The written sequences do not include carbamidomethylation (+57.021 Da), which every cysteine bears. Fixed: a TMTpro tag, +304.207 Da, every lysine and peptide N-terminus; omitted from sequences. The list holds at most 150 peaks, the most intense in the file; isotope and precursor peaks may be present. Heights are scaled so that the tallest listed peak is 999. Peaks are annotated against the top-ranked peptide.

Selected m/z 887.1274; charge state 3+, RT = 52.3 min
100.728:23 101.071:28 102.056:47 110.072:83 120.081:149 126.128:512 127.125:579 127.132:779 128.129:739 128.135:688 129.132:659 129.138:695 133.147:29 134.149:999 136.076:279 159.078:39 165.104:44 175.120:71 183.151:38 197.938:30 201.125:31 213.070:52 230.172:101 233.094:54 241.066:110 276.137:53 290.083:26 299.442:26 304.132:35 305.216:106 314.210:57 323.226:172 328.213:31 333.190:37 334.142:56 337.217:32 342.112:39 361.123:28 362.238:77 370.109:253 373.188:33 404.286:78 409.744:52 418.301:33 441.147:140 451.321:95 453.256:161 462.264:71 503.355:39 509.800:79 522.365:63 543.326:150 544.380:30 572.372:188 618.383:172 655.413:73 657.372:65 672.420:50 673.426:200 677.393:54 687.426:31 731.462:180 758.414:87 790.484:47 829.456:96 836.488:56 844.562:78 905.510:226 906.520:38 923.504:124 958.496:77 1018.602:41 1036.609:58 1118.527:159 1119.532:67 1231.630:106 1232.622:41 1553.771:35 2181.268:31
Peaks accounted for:
immonium E: 102.06
tag reporter: 126.13
tag reporter: 127.13
tag reporter: 127.13
tag reporter: 128.13
tag reporter: 128.14
tag reporter: 129.13
tag reporter: 129.14
tag reporter: 133.15
tag reporter: 134.15
immonium Y: 136.08
int(GT): 159.08
y(1): 175.12
int(SL): 201.13
int(CE): 290.08
cleaved tag: 305.22
y(3): 333.19
b(1): 362.24
y(5): 543.33
a(3): 544.38
b(3): 572.37
b(4)-H2O: 655.41
y(6): 657.37
b(4): 673.43
y(7): 758.41
y(8): 829.46
b(5): 836.49
b(6)-H2O: 905.51
b(6)-H2O iso1: 906.52
b(6): 923.50
y(9): 958.50
b(7)-H2O: 1018.60
b(7): 1036.61
y(10): 1118.53
y(10) iso1: 1119.53
y(11): 1231.63
What it could be:
1) GPITYSLAGTYICEATNPIGTR [0.90]
Chemical formula: C111[13C]7H188N28[15N]2O37S
Calculated monoisotopic mass: 2658.3648 Da
Mass error: -1.7 ppm
Cleavages seen: 15 of 21
Protein: Nectin-1 (Nectin1, Q9JKF6)
Residues: 304-325
Organism: Mus musculus

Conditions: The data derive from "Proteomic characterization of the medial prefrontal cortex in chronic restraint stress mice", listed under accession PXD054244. Organism: Mus musculus. Chronic restraint stress was used to model depression in mice, and proteins of the medial prefrontal cortex were compared between stressed and control mice by TMT-labelled quantitative proteomics. Differential proteins were analysed for functional enrichment, pointing to synaptic function, autophagy and Wnt2b/beta-catenin signalling. Protein digestion was performed with trypsin. The mass spectrometer was Orbitrap Fusion Lumos.